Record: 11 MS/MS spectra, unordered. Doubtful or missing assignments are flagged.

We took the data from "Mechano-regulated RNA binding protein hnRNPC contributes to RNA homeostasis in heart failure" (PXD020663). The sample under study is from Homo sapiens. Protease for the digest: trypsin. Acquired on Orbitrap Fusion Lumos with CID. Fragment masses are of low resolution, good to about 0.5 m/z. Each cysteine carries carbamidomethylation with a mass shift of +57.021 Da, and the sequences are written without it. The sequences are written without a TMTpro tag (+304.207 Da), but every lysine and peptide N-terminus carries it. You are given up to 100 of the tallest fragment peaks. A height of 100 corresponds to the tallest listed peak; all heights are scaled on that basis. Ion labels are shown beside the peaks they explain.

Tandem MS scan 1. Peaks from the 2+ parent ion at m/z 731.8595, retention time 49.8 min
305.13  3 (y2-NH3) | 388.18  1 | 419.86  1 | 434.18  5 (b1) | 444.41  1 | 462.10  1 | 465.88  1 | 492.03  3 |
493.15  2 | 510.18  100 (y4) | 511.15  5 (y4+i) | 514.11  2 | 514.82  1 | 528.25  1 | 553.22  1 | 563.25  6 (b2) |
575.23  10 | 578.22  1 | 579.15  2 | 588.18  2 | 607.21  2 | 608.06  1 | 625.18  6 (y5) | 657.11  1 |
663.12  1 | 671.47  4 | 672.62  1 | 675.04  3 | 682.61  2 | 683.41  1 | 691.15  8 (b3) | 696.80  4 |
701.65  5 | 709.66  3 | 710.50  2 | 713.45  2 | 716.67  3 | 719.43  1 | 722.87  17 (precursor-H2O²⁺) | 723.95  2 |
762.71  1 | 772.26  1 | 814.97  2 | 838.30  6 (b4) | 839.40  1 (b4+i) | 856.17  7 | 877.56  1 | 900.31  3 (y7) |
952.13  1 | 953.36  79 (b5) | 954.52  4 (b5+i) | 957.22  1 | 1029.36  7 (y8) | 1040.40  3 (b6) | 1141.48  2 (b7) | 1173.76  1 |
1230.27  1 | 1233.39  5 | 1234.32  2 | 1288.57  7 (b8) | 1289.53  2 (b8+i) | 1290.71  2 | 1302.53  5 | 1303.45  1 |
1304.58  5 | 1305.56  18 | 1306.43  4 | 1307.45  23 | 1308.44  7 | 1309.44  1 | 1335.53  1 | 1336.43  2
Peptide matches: {"EEQFN[+0.9840]STFR": "99%"}
Mods: deamidation on N5
Protein match: Immunoglobulin heavy constant gamma 2 (IGHG2, P01859)
Organism: Homo sapiens

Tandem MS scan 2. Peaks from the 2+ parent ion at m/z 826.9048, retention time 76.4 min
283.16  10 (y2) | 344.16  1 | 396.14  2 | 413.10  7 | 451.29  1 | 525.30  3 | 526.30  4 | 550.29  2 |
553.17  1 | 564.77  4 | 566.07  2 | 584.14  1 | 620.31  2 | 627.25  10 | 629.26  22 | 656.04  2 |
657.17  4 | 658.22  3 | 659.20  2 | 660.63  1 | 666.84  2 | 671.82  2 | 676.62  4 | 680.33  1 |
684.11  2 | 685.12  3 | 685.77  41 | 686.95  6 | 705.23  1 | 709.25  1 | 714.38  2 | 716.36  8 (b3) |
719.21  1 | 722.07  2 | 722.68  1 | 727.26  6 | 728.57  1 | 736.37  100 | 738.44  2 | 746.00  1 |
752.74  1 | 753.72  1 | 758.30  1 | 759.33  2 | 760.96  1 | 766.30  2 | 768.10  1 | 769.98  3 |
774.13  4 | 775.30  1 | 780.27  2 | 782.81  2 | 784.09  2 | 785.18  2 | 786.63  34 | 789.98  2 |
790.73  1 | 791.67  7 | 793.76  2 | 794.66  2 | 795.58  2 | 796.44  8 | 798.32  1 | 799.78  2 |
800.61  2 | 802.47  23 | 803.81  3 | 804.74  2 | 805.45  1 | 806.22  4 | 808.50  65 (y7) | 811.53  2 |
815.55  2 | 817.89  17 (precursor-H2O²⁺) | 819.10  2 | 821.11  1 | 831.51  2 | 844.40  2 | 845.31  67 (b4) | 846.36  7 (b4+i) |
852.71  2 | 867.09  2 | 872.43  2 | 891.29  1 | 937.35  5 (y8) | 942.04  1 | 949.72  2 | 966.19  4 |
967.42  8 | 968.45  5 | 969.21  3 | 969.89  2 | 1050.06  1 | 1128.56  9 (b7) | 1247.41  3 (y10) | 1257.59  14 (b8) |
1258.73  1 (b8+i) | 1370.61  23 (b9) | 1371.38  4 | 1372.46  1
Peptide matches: {"TFYEPGEEITY": "99%"}
Mods: only the fixed ones
Protein match: Beta-2-glycoprotein 1 (APOH, P02749)
Organism: Homo sapiens

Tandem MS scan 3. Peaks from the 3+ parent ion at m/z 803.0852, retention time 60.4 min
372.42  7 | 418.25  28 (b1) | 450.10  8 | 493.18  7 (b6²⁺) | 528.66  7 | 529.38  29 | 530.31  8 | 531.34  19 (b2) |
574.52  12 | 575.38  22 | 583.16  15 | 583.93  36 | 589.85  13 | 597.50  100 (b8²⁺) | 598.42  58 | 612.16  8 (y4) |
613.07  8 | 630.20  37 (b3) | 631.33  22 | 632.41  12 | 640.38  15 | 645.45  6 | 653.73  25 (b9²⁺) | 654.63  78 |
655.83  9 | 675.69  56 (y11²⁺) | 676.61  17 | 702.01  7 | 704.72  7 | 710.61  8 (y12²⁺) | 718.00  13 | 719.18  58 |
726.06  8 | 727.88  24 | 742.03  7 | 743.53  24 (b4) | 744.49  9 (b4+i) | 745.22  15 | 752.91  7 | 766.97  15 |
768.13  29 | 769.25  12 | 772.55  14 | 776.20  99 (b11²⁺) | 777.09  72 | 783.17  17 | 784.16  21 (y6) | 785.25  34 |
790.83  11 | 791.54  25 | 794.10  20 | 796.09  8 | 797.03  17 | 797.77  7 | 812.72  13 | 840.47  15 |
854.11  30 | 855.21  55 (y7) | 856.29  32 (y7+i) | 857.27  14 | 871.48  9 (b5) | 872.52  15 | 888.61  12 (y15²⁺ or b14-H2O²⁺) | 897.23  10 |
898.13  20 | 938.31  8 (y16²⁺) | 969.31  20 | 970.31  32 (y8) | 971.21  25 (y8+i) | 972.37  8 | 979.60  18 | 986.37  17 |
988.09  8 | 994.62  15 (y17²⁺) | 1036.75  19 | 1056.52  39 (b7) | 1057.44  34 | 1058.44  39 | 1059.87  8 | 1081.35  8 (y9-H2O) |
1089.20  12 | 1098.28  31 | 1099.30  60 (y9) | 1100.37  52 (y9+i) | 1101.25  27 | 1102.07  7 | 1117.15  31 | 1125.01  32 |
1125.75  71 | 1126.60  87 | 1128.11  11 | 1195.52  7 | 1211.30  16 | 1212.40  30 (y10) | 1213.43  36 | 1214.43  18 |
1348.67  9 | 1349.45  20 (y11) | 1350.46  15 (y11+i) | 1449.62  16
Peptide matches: {"ILVIQNAHLEDAGN[+0.9840]YNCR isolated at M+2": "50%", "ILVIQNAHLEDAGNYN[+0.9840]CR isolated at M+2": "30%", "ILVIQNAHLEDAGNYNCR isolated at M+3": "5%"}
Protein match: Titin (TTN, Q8WZ42)
Organism: Homo sapiens

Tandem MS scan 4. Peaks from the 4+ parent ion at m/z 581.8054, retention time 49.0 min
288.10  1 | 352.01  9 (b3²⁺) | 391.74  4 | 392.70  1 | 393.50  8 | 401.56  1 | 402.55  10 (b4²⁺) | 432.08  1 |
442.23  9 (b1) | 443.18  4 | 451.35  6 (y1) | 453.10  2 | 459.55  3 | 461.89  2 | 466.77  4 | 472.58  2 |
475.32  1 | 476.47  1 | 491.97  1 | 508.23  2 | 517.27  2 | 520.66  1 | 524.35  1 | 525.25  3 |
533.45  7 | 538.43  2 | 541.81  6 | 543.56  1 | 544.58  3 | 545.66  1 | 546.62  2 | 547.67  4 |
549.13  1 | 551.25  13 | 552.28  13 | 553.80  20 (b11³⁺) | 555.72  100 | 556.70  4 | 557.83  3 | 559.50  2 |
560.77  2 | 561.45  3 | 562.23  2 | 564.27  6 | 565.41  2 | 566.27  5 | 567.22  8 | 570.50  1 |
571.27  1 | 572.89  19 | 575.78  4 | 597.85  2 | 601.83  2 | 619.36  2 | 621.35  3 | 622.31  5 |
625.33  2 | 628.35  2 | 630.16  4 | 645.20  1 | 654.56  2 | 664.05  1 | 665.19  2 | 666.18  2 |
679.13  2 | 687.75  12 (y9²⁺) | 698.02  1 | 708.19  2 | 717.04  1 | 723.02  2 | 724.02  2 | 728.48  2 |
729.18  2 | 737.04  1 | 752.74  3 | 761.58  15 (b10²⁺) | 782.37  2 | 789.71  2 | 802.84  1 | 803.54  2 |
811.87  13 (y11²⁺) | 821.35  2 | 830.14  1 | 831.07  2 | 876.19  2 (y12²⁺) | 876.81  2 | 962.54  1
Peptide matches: {"HMETFDQNVDHITK isolated at M+1": "98%"}
Mods: only the fixed ones
Protein match: Dystrophin (DMD, P11532)
Organism: Homo sapiens

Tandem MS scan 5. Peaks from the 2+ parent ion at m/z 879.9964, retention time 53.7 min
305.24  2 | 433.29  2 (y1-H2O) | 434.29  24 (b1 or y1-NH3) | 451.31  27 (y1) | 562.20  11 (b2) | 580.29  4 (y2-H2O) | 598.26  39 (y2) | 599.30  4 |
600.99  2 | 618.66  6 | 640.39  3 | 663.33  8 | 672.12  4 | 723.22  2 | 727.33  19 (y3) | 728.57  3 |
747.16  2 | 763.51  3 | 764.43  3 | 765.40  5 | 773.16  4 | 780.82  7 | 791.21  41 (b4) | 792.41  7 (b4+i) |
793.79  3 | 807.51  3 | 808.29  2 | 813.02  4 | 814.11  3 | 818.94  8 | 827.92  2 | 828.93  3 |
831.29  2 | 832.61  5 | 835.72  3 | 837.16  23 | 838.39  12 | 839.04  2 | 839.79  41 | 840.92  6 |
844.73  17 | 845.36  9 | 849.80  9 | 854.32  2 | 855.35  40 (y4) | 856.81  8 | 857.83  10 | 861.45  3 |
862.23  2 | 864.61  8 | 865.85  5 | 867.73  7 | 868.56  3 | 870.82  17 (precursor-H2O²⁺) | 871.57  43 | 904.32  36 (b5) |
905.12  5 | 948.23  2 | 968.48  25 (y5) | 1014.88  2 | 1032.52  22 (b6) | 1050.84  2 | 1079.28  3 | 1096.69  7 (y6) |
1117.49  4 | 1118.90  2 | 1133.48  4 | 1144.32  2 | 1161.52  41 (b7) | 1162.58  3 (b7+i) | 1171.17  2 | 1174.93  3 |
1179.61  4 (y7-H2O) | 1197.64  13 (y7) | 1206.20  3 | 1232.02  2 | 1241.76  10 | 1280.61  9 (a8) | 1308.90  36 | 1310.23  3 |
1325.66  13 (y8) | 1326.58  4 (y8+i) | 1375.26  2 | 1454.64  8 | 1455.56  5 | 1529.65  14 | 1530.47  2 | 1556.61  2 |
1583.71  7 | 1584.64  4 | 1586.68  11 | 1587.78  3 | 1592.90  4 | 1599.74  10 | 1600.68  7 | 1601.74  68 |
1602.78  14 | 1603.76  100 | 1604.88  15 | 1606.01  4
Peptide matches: {"EQTQIQEFK": "99%"}
Mods: only the fixed ones

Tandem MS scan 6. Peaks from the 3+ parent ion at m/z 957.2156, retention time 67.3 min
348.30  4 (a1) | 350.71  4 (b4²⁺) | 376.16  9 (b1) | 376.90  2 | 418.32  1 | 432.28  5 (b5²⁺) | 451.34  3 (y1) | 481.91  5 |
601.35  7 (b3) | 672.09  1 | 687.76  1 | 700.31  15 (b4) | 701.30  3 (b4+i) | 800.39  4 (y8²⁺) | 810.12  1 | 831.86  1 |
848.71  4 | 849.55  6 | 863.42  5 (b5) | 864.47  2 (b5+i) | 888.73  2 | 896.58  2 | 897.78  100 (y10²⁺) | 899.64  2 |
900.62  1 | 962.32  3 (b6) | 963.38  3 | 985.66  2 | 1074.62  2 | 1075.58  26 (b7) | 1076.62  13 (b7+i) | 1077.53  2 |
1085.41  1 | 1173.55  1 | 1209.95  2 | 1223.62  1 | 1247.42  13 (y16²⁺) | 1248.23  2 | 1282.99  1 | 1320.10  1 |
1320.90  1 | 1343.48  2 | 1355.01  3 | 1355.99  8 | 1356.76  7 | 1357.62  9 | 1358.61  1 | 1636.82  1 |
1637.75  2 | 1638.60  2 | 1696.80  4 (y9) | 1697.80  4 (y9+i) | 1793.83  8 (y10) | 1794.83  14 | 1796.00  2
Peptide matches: {"APQVYVLPPPEEEMTKK isolated at M+1": "99%"}
Mods: only the fixed ones

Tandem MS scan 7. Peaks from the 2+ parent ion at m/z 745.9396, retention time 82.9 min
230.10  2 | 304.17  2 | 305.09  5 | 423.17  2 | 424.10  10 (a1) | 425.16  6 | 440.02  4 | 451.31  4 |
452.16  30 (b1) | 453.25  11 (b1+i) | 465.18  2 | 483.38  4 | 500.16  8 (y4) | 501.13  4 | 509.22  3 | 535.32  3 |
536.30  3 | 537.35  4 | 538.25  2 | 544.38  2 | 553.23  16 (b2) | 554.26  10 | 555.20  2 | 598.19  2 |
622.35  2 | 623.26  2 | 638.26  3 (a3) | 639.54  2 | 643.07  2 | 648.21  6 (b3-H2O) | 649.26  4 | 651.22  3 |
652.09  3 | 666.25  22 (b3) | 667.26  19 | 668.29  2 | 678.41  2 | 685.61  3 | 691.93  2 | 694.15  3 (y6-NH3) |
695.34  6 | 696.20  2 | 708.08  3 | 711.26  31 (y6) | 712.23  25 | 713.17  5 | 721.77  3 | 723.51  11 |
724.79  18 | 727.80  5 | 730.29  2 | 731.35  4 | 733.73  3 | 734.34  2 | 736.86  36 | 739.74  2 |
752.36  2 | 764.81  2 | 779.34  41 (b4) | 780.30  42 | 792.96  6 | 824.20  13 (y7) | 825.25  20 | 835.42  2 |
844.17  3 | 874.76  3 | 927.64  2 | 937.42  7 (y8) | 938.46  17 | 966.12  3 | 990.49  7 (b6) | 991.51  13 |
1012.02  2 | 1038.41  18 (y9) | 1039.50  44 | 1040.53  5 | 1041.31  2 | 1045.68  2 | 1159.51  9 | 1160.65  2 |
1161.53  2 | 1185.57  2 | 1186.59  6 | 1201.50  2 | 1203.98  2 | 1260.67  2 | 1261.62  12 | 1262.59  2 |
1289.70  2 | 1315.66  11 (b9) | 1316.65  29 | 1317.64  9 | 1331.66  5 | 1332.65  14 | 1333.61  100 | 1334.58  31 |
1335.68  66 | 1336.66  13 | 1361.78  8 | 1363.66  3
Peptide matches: {"FTIIPNPLDR isolated at M+1": "95%"}
Mods: only the fixed ones
Protein match: Sarcoplasmic reticulum histidine-rich calcium-binding protein (HRC, P23327)
Organism: Homo sapiens

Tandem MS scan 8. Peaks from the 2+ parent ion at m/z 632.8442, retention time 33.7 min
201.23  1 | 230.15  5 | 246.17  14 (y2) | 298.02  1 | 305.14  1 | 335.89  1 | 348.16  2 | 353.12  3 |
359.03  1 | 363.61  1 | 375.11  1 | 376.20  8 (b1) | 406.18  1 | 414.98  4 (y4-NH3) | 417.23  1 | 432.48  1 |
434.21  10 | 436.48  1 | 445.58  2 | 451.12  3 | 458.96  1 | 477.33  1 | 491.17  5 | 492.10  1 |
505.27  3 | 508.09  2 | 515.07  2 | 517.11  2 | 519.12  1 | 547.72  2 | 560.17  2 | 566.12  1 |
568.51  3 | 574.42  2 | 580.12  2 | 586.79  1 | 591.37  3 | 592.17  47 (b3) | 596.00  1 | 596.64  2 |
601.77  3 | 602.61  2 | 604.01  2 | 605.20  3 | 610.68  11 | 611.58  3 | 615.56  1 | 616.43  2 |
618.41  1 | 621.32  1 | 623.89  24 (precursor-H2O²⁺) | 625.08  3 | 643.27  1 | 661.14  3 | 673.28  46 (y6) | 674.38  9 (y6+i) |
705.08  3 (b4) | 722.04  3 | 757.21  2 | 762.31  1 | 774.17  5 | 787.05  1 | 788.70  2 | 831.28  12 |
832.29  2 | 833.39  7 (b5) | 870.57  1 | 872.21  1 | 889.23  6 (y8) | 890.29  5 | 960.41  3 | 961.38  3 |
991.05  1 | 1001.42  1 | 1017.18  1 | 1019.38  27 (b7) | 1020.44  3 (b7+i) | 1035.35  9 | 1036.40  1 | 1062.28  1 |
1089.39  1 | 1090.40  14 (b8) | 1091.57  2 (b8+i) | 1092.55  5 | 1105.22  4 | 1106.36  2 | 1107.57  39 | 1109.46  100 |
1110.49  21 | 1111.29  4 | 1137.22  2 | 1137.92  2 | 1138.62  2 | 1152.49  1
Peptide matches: {"ATN[+0.9840]LQGEAR": "99%"}
Mods: deamidation on N3
Protein match: Myosin-binding protein C, cardiac-type (MYBPC3, Q14896)
Organism: Homo sapiens

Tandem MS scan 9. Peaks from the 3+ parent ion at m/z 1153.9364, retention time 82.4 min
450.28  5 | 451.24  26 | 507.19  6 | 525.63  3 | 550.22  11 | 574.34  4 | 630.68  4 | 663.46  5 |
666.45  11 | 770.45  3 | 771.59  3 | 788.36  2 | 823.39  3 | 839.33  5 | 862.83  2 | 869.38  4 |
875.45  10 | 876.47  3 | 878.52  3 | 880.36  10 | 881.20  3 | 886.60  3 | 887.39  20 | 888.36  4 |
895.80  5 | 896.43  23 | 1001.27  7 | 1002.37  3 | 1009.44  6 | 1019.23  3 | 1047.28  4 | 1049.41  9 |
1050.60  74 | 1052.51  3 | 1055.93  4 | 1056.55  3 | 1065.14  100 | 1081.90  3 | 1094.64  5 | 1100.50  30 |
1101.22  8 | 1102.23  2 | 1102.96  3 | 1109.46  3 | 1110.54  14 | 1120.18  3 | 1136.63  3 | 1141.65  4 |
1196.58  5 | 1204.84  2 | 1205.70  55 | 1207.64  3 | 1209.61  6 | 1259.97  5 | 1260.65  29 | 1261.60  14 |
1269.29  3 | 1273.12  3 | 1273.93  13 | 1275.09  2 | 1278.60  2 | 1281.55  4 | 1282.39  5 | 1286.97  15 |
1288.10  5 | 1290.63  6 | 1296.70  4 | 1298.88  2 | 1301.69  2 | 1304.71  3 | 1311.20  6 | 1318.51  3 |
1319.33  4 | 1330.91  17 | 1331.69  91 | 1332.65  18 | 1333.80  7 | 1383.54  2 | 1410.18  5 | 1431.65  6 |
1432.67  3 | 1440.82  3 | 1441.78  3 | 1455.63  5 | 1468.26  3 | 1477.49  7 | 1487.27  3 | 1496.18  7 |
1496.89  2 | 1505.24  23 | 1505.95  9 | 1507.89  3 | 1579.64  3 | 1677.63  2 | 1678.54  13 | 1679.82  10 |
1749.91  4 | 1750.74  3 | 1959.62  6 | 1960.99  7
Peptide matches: not identified

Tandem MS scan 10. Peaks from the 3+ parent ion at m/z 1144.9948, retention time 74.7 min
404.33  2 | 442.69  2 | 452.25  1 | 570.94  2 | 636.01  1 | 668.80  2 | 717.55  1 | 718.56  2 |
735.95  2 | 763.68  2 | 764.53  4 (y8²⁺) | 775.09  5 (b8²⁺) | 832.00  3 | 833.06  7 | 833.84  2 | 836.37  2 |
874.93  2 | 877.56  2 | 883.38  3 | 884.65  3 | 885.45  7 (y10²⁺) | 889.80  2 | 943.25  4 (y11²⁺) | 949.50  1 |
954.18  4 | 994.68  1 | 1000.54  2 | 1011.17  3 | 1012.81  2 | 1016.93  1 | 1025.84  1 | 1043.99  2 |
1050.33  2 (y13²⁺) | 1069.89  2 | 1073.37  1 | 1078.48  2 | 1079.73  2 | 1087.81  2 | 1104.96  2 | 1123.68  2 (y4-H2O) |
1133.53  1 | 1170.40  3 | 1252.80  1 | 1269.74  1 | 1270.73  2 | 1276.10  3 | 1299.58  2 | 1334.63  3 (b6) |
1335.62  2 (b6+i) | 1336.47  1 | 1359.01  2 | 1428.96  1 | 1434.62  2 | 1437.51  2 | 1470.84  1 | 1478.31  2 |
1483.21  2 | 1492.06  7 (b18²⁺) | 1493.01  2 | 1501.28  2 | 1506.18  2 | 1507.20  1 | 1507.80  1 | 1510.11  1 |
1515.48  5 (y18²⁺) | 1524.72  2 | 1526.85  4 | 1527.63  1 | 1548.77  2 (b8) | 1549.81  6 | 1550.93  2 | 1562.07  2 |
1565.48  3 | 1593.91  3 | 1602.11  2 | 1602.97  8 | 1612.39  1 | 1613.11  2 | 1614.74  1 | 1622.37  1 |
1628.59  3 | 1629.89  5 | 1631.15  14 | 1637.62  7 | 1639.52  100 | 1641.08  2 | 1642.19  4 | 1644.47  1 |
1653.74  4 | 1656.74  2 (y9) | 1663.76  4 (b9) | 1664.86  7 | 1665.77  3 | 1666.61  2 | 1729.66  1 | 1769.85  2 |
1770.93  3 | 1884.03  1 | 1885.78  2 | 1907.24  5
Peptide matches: {"VKLEQQVDDLEGSLEQ[+0.9840]EKK": "75%"}

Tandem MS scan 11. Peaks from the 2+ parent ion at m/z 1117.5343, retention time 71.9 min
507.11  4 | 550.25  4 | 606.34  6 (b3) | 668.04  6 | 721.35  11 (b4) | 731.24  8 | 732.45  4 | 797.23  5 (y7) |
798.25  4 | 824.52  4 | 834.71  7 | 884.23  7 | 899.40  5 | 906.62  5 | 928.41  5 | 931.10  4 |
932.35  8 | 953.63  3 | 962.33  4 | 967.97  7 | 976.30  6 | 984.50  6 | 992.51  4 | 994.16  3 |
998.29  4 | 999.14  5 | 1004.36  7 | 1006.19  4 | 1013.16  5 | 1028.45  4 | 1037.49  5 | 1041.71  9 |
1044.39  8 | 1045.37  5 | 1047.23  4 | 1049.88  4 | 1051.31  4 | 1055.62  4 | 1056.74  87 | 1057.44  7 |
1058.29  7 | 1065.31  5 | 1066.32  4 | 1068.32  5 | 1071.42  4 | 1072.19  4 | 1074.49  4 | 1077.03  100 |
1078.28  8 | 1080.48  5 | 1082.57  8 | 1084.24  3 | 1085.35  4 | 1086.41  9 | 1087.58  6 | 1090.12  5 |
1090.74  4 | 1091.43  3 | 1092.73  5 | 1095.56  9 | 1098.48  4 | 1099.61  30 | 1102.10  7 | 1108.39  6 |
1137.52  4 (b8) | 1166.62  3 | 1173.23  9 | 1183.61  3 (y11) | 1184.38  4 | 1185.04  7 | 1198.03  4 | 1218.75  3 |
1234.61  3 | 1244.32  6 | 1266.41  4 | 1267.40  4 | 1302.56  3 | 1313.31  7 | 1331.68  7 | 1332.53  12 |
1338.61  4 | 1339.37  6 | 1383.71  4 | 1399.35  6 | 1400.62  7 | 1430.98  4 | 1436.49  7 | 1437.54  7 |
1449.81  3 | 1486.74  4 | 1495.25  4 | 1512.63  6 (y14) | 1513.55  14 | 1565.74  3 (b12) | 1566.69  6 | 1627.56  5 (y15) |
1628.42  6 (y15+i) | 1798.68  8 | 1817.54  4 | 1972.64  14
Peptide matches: {"MAVDISESEAVESGFDSR isolated at M+1": "80%"}